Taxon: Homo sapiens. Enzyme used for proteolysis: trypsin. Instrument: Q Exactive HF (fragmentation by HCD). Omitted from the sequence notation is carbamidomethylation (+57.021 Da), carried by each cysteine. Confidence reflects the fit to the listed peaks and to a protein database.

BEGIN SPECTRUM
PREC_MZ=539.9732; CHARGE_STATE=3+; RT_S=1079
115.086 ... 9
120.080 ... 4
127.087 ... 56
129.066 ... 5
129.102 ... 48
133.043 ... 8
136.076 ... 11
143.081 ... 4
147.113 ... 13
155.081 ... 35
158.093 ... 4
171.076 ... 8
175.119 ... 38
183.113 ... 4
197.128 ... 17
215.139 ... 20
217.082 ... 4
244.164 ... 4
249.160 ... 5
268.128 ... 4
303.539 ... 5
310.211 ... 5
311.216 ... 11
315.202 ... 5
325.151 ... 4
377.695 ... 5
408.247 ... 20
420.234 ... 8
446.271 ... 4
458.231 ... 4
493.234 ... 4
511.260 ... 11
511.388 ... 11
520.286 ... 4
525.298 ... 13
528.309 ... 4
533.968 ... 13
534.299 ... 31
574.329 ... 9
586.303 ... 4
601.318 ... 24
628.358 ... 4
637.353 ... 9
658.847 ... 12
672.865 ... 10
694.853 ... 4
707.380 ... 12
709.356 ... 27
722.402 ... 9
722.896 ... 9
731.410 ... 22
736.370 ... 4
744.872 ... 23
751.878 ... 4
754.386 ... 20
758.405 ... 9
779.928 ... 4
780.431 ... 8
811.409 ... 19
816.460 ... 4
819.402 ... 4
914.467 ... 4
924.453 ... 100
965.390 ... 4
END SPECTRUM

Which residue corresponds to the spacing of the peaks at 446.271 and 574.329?
The gap equals 128.058 and corresponds to glutamine (Q), which has a residue mass of 128.059.

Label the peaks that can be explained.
{"175.119": "y1 +R", "446.271": "y4 +TAV", "574.329": "y5 +Q", "816.460": "y7 +EI", "731.410": "y13^2", "637.353": "b11^2", "672.865": "b12^2 +A", "722.402": "b13^2 +V", "158.093": "y1-17", "628.358": "y11-18^2", "722.896": "y13-17^2", "914.467": "b8-17", "533.968": "precursor-18^3", "534.299": "precursor-17^3"}

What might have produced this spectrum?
{"RSTITSREIQTAVR": 0.99}